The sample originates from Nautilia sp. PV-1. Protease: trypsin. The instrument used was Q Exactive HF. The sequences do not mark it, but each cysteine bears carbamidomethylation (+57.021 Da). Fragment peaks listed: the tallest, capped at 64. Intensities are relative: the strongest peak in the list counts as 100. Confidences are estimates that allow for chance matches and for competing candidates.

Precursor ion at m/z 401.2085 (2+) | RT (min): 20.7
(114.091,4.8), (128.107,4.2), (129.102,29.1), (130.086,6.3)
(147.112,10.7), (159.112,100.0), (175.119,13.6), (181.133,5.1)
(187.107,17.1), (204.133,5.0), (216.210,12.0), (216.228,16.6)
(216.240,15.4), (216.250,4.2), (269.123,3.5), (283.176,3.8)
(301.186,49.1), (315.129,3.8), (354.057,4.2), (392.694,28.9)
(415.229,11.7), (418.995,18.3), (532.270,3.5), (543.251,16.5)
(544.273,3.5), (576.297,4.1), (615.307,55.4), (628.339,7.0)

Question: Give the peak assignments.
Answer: y1 = 147.112; y2 = 204.133; y3 = 301.186; y4 = 415.229; y5 = 544.273; y6 = 615.307; b2 = 187.107; y1-H2O = 129.102; y1-NH3 = 130.086; y3-H2O = 283.176; a2 = 159.112; prec-NH3^2 = 392.694; internal-NPG = 269.123; internal-AEN = 315.129

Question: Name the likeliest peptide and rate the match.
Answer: SVAENPGK (99%)

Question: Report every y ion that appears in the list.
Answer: y1, y2, y3, y4, y5 and y6.